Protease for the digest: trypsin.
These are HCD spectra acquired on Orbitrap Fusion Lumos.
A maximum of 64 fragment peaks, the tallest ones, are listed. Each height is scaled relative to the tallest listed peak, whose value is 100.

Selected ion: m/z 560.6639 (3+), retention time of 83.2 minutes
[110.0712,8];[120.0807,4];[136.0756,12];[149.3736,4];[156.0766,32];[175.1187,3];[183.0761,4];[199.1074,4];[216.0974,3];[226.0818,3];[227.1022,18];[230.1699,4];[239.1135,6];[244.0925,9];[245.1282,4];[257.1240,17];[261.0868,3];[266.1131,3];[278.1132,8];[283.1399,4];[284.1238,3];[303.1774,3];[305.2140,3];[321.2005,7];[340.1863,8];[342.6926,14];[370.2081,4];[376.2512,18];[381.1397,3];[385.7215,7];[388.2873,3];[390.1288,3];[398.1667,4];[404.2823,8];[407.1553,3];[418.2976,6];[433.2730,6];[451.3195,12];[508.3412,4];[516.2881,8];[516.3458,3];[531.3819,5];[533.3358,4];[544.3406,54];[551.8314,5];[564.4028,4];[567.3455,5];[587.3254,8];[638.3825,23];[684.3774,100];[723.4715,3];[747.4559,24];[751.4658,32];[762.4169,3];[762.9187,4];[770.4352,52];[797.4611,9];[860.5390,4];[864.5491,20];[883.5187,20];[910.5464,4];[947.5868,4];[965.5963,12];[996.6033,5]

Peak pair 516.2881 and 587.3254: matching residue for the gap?
Gap 71.0373: alanine (A), residue mass 71.0371.

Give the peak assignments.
[(175.1187, "y1"), (199.1074, "internal PE-CO"), (227.1022, "internal PE"), (283.1399, "internal PAN"), (303.1774, "y3"), (305.2140, "intact tag"), (340.1863, "internal PEL"), (342.6926, "y7(2+)"), (376.2512, "b1"), (516.2881, "y5"), (516.3458, "a3"), (544.3406, "b3"), (587.3254, "y6"), (684.3774, "y7"), (770.4352, "b5"), (797.4611, "y8"), (883.5187, "b6"), (910.5464, "y9"), (996.6033, "b7")]

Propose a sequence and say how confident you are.
(+304.21)-APAPELLPANVAGR
How sure: confident, 99%
Next best: n/a

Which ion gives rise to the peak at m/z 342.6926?
The peak at m/z 342.6926 is y7(2+): the last 7 residues (PANVAGR), charge 2+.

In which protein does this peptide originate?
tRNA-splicing endonuclease subunit Sen54 (TSEN54, Q7Z6J9), residues 317 to 330.